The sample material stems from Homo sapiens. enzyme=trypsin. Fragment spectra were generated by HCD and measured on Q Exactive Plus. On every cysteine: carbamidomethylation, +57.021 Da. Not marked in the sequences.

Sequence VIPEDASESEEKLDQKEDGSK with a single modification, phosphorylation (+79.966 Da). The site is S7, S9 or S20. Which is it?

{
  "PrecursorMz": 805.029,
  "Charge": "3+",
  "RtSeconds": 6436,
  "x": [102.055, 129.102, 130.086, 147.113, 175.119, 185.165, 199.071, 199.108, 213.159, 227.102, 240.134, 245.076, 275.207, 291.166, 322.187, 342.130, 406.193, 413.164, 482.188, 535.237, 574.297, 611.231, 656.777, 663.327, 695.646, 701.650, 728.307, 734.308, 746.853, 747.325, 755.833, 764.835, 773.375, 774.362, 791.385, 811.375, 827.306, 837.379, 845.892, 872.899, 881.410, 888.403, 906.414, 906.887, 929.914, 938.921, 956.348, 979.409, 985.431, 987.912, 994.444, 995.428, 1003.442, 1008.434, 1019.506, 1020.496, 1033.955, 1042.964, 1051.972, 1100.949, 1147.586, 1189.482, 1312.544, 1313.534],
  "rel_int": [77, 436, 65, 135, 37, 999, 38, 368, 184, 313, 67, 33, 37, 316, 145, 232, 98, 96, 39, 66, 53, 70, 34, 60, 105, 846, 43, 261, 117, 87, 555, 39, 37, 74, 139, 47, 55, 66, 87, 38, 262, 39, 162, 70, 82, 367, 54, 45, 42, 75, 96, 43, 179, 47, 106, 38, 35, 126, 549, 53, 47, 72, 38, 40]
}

It is on S7, making the peptide VIPEDAS[Phospho]ESEEKLDQKEDGSK. S7 accounts for y13++ at 746.853 and y14++ at 811.375, which S9 cannot do. It is S7, and not S20, that fits y3 at 291.166, y7 at 791.385 and y8 at 906.414.

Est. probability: 98%
Assignments: 102.055 (Imm-E) | 129.102 (y1-H2O) | 130.086 (y1-NH3) | 147.113 (y1) | 185.165 (a2) | 199.108 (int(PE-CO)) | 213.159 (b2) | 227.102 (int(PE)) | 245.076 (int(ED)) | 291.166 (y3) | 342.130 (int(PED)) | 406.193 (y4) | 413.164 (int(PEDA)) | 535.237 (y5) | 574.297 (y10++) | 663.327 (y6) | 734.308 (y19+++) | 746.853 (y13++) | 773.375 (y7-H2O) | 774.362 (y7-NH3) | 791.385 (y7) | 811.375 (y14++) | 845.892 (y15-H3PO4++) | 881.410 (y16-H3PO4++) | 888.403 (y8-H2O) | 906.414 (y8) | 938.921 (y17-H3PO4++) | 979.409 (y17-NH3++) | 987.912 (y17++) | 995.428 (b17-H2O++) | 1003.442 (y18-H3PO4++) | 1019.506 (y9) | 1051.972 (y19-H3PO4++) | 1100.949 (y19++) | 1147.586 (y10)